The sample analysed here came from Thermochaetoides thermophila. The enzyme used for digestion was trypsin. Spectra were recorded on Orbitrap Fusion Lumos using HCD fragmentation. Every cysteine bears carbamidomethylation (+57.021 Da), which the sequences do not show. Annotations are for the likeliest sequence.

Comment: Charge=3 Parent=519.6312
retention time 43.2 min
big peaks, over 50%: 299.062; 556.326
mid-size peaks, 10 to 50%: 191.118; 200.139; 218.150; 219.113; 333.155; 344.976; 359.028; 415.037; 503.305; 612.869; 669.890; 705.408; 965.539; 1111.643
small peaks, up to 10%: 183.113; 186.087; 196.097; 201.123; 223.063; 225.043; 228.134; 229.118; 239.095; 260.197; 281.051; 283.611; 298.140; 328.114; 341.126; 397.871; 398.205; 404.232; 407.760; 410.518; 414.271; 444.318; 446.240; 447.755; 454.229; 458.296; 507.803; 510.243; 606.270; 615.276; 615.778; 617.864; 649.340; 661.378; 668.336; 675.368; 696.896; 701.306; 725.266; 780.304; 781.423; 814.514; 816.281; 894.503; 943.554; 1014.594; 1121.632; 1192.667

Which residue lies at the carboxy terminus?
Lysine (K)

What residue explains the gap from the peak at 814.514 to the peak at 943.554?
It works out to 129.040, which fits glutamate (E) (residue mass 129.043).

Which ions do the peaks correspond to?
218.15 y2
444.32 y4
814.51 y7
407.76 y7++
943.55 y8
1014.59 y9
507.80 y9++
1111.64 y10
556.33 y10++
612.87 y11++
669.89 y12++
705.41 y13++
219.11 b2
333.16 b3
446.24 b4
200.14 y2-H2O
201.12 y2-NH3
191.12 a2
186.09 int. AN
228.13 int. NL
229.12 int. EV
298.14 int. PAE
668.34 int. PAEVRD

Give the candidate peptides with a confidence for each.
FANLPAEVRDIIAK (firm)